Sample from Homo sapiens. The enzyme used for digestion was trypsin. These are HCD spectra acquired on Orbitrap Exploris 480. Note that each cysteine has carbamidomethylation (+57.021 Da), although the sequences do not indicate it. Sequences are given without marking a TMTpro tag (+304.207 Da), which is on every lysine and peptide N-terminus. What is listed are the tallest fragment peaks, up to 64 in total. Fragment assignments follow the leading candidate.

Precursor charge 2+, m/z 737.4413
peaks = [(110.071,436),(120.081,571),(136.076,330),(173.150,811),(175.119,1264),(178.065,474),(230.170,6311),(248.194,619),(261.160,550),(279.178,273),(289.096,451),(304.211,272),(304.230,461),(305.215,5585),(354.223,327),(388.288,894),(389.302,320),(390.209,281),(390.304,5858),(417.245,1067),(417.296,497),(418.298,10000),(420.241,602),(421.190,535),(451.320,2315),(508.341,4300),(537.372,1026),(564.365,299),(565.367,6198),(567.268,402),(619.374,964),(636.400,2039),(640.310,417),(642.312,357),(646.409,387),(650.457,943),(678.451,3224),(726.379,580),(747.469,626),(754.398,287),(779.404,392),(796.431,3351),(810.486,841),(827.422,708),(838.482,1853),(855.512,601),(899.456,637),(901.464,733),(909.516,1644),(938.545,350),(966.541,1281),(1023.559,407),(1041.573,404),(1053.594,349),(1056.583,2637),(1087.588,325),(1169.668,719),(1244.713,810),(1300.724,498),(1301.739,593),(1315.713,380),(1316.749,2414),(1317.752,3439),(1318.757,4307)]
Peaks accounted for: 451.32 = y1 +K, 508.34 = y2 +G, 636.40 = y3 +Q, 796.43 = y4 +C, 909.52 = y5 +L, 1056.58 = y6 +F, 418.30 = b1 +I, 565.37 = b2 +F, 678.45 = b3 +L, 838.48 = b4 +C, 966.54 = b5 +Q, 1023.56 = b6 +G, 619.37 = y3-NH3, 779.40 = y4-NH3, 390.21 = y4-NH3++, 390.30 = a1, 537.37 = a2, 650.46 = a3, 810.49 = a4, 938.55 = a5, 261.16 = int. FL, 289.10 = int. CQ, 421.19 = int. FLC, 120.08 = immonium F, 305.22 = intact tag
ID: IFLCQGK, probability 99%
Monoisotopic mass: 1472.8671 Da
Explained intensity: 62%
Bonds covered: 6 of 6
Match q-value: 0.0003
Looks chimeric with: DILTPPDLER (2+), giving 175.12 = y1, 417.25 = y3, 646.41 = b3, 726.38 = y6, 827.42 = y7, 1053.59 = y9, 1169.67 = b8